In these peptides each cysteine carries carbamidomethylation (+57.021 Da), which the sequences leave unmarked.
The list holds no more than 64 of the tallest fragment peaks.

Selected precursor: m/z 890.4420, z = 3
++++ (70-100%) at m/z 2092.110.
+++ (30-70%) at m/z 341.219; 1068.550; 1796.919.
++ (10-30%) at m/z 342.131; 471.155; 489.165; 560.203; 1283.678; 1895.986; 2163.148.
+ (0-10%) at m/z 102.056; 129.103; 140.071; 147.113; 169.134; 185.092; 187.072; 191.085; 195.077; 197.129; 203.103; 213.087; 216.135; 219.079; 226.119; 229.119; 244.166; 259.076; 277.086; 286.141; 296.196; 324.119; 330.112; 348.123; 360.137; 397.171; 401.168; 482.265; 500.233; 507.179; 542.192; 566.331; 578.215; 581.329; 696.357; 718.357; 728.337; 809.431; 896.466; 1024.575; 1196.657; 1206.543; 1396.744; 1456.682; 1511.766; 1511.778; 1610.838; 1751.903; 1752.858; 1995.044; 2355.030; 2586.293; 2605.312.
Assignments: 147.11 y1 +K, 244.17 y2 +P, 341.22 y3 +P, 566.33 y5 +PQ, 1068.55 y10, 1196.66 y11 +K, 1283.68 y12 +S, 1396.74 y13 +I, 1511.78 y14 +D, 1610.84 y15 +V, 1796.92 y17 +GE, 1895.99 y18 +V, 1995.04 y19 +V, 2092.11 y20 +P, 2163.15 y21 +A, 360.14 b3 +ETE, 507.18 b4 +M[Oxidation], 578.22 b5 +A, 129.10 y1-18, 213.09 b2-18, 342.13 b3-18, 489.17 b4-18, 560.20 b5-18, 102.06 a1, 203.10 a2, 169.13 internal PV-28, 187.07 internal GE, 191.09 internal M[Oxidation]A-28, 197.13 internal PV, 216.14 internal SK, 219.08 internal M[Oxidation]A, 226.12 internal PQ, 229.12 internal EV, 259.08 internal EM[Oxidation]-18, 277.09 internal EM[Oxidation], 286.14 internal VGE, 296.20 internal PVV, 330.11 internal EM[Oxidation]A-18, 348.12 internal EM[Oxidation]A, 401.17 internal GEVD, 482.27 internal PVVGE, 581.33 internal PVVGEV
Match: ETEM[Oxidation]APVVGEVDISKPGQGYPQPPK, 99%
PTMs: oxidation on M4; Elemental formula: C117H185N29O40S; Mass error: -0.5 ppm; Matched intensity: 84%; Cleavages seen: 16 of 24; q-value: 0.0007; From protein: Uncharacterized protein (10C8.470, Q587E8); Residues: 15-39; Neutral mass: 2668.304 Da; Order not shown by the fragments: E1-E3, G9-E10, P16-Y20, P21-Q22

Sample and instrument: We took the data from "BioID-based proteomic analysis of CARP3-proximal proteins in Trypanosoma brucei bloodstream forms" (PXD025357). Source organism: Trypanosoma brucei. Enzymatic digestion was performed using trypsin. Run on Q Exactive. Peaks come from MaxQuant's processed lists, in which most multiply charged fragments are given as 1+.